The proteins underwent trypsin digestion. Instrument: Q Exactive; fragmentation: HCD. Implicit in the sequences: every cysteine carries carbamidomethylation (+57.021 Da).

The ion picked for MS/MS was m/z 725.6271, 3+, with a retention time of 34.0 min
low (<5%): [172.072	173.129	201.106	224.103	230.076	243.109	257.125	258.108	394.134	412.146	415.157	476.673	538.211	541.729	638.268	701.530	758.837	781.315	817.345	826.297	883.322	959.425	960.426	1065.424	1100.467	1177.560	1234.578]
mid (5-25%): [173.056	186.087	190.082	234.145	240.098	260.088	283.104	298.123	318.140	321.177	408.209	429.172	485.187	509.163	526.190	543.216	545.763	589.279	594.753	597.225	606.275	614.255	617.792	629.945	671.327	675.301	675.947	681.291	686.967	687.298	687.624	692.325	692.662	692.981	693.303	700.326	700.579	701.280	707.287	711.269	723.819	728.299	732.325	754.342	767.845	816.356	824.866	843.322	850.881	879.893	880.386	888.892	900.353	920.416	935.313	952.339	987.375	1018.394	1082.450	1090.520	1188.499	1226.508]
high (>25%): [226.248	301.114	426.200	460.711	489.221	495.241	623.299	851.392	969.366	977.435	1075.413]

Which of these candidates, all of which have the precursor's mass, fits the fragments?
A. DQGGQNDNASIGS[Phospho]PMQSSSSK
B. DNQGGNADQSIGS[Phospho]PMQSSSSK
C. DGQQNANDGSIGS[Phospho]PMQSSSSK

C

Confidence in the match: confident, 99%
Matched peaks:
173.056,b(2)
186.087,internal-GQ
230.076,internal-ND
234.145,y(2)
243.109,internal-QN
257.125,internal-QQ
260.088,internal-DGS
283.104,b(3)-H2O
301.114,b(3)
321.177,y(3)
408.209,y(4)
412.146,b(4)-NH3
415.157,internal-NAND
426.200,y(8)++
429.172,b(4)
460.711,y(9)-H3PO4++
489.221,y(10)-H3PO4++
495.241,y(5)
526.190,b(5)-NH3
538.211,y(10)++
543.216,b(5)
545.763,y(11)-H3PO4++
589.279,y(12)-H3PO4++
594.753,y(11)++
597.225,b(6)-NH3
606.275,y(6)-NH3
614.255,b(6)
617.792,y(13)-H3PO4++
623.299,y(6)
638.268,y(12)++
675.301,y(14)-H3PO4++
711.269,b(7)-NH3
728.299,b(7)
732.325,y(15)-H3PO4++
754.342,y(7)
767.845,y(16)-H3PO4++
781.315,y(15)++
824.866,y(17)-H3PO4++
826.297,b(8)-NH3
843.322,b(8)
851.392,y(8)
883.322,b(9)-NH3
888.892,y(18)-H3PO4++
900.353,b(9)
920.416,y(9)-H3PO4
969.366,b(10)-H2O
977.435,y(10)-H3PO4
987.375,b(10)
1018.394,y(9)
1075.413,y(10)
1082.450,b(11)-H2O
1090.520,y(11)-H3PO4
1100.467,b(11)
1177.560,y(12)-H3PO4
1188.499,y(11)
1226.508,b(13)-H3PO4
1234.578,y(13)-H3PO4